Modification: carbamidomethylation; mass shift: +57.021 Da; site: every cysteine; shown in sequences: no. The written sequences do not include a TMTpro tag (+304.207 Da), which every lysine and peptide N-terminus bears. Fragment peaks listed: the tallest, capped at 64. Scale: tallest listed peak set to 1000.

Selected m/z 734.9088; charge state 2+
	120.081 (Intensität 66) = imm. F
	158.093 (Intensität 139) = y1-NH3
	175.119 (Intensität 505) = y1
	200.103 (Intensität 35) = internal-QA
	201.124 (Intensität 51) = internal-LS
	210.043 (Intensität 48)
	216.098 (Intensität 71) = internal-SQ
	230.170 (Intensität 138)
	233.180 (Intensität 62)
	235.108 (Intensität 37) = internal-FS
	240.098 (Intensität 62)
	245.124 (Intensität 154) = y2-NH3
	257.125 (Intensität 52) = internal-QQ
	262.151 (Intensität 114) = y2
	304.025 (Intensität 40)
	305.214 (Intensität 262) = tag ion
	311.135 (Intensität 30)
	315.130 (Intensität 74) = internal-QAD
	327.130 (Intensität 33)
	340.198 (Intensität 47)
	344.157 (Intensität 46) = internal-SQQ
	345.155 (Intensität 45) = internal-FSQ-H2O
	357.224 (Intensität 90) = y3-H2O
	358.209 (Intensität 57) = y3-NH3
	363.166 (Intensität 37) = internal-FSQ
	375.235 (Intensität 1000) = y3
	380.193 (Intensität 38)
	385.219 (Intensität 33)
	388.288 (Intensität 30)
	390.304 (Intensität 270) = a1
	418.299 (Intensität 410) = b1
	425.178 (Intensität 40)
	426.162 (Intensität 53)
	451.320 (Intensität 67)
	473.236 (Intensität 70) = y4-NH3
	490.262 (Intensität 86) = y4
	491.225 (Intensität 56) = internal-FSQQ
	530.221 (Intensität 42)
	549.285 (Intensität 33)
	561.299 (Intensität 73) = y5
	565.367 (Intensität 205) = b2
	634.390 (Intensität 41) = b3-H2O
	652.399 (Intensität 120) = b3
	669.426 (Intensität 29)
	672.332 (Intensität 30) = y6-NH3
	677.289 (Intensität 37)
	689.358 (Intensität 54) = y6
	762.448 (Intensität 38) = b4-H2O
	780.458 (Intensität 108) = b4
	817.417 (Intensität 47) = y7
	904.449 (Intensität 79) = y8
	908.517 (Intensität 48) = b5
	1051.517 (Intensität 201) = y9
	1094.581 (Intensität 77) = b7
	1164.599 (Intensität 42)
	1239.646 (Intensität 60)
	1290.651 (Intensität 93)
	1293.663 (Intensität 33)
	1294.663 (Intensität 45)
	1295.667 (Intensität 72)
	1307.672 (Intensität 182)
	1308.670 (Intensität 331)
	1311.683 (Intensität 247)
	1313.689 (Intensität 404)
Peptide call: IFSQQADLSR
Posterior probability: 99%
PTMs: only the fixed ones | Monoisotopic mass: 1467.8006 Da | Backbone bonds with an ion: 9 of 9 | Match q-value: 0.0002 | Observed mass: 1467.803 Da

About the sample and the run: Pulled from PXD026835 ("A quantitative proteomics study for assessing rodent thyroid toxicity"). The sample derives from Rattus norvegicus. Conditions of this sample: strain: Wistar (RjHan:WI), male; material: liver; fraction: 1. Digestion enzyme: trypsin. Acquired on Q Exactive HF with HCD.